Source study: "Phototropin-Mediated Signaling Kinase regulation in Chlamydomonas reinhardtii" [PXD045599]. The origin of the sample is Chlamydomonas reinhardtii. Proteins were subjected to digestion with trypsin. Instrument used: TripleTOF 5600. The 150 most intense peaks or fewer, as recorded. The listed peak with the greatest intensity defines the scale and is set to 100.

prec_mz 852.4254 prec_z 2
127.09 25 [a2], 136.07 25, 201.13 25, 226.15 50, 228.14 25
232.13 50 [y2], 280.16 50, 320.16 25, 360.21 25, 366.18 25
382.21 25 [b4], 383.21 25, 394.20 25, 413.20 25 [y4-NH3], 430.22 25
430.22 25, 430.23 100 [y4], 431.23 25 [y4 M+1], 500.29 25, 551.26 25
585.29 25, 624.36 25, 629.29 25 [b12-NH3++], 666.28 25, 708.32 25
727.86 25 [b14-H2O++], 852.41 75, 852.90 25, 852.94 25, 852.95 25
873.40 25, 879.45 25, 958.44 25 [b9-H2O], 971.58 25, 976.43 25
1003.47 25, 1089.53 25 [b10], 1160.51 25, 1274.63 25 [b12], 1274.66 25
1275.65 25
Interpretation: GPVQNLDDHLANPTVN
Chance of being right: 0.85
Mods: none
Share of listed intensity explained: 31%
Bond coverage: 4 of 15
Cleavage: one end was not made by the enzyme